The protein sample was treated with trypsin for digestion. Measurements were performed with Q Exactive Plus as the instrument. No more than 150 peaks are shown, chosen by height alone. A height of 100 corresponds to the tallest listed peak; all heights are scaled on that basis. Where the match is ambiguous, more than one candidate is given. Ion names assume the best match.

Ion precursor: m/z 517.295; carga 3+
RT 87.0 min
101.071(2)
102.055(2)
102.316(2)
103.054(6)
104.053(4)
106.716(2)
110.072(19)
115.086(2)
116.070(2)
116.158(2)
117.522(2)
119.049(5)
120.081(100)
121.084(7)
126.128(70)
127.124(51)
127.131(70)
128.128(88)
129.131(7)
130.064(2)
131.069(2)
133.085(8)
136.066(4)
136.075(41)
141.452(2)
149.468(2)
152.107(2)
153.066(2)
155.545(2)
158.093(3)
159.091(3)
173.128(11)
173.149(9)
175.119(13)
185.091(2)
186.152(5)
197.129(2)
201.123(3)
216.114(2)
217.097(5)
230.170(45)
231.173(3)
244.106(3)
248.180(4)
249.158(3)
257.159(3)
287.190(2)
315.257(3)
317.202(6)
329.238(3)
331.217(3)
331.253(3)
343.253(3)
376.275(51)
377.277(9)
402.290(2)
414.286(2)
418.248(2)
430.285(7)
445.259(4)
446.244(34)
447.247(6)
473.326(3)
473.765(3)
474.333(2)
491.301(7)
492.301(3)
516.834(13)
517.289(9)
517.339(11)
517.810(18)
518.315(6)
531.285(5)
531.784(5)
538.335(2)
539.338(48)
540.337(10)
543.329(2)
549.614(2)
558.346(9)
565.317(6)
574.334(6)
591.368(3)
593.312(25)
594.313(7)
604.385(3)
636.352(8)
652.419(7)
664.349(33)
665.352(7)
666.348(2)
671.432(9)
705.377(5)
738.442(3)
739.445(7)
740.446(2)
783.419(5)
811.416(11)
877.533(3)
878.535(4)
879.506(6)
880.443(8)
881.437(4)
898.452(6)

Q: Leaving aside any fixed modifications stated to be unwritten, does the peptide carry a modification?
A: Yes (a TMT 6/10/11-plex tag on the N-terminus and a TMT 6/10/11-plex tag on K9).

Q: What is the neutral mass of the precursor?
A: 1548.863 Da, the result of (m/z minus 1.00728) times 3.

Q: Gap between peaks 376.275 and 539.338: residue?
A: The match is tyrosine (Y): gap 163.063, residue mass 163.063.

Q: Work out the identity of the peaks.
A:
120.081	immonium F
121.084	immonium F M+1
126.128	reporter ion
127.124	reporter ion
127.131	reporter ion
128.128	reporter ion
129.131	reporter ion
136.075	immonium Y
173.128	internal SL-CO
201.123	internal SL
230.170	intact tag
231.173	intact tag M+1
331.217	b1
376.275	y1
377.277	y1 M+1
418.248	a2
446.244	b2
447.247	b2 M+1
517.289	parent+++
539.338	y2
540.337	y2 M+1
565.317	a3
593.312	b3
594.313	b3 M+1
636.352	a4
652.419	y3
664.349	b4
665.352	b4 M+1
783.419	a5
811.416	b5
880.443	b6-H2O
898.452	b6

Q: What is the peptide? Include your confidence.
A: (tmt)-TDFAFSLYK(tmt)
Est. probability: 0.99

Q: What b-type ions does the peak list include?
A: b1, b2, b3, b4, b5 and b6.

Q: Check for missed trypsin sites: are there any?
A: No missed sites.

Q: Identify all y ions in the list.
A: y1, y2 and y3.

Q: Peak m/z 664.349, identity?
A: At m/z 664.349 the ion is b4, which denotes the first 4 residues (TDFA), charge 1+.